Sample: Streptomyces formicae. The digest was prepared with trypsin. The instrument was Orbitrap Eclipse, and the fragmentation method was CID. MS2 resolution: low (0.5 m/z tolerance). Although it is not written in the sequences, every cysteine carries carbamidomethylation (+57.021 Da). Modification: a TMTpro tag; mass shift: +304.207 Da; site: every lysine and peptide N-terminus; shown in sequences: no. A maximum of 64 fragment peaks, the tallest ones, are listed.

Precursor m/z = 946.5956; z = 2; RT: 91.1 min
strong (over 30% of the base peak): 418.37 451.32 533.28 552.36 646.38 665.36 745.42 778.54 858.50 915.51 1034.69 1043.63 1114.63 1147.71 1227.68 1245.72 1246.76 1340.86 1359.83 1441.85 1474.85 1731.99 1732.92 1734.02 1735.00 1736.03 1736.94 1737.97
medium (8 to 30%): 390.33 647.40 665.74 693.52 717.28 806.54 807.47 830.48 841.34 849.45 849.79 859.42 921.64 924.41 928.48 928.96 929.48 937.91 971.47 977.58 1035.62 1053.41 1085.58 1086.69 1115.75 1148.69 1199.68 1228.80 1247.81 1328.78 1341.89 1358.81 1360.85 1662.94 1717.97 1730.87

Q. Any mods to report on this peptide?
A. No.

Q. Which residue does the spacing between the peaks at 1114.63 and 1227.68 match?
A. Delta = 113.05; match: leucine or isoleucine (L/I) (residue mass 113.08).

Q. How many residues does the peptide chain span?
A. 12 residues in total.

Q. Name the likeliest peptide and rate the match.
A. INNVLGQALLTK
How sure: secure, 99%

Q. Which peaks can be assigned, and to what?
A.
  451.32 y1+
  552.36 y2+
  665.36 y3+
  778.54 y4+
  849.45 y5+
  977.58 y6+
  1034.69 y7+
  1147.71 y8+
  1246.76 y9+
  1360.85 y10+
  1474.85 y11+
  418.37 b1+
  646.38 b3+
  745.42 b4+
  858.50 b5+
  915.51 b6+
  1043.63 b7+
  1114.63 b8+
  1227.68 b9+
  1340.86 b10+
  1441.85 b11+
  390.33 a1+
  830.48 a5+
  1086.69 a8+
  1199.68 a9+
  859.42 b5+ M+1
  1035.62 y7+ M+1
  1115.75 b8+ M+1
  1148.69 y8+ M+1
  1247.81 y9+ M+1
  1341.89 b10+ M+1

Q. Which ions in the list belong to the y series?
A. y1, y2, y3, y4, y5, y6, y7, y8, y9, y10 and y11.

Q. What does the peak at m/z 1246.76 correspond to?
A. The peak at m/z 1246.76 is assigned to y9+, which represents the last 9 residues (VLGQALLTK), charge 1+.

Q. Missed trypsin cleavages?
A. None were missed.

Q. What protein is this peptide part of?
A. Tryptophan synthase beta chain (trpB, A0ABY3WQZ0), residues 101 to 112.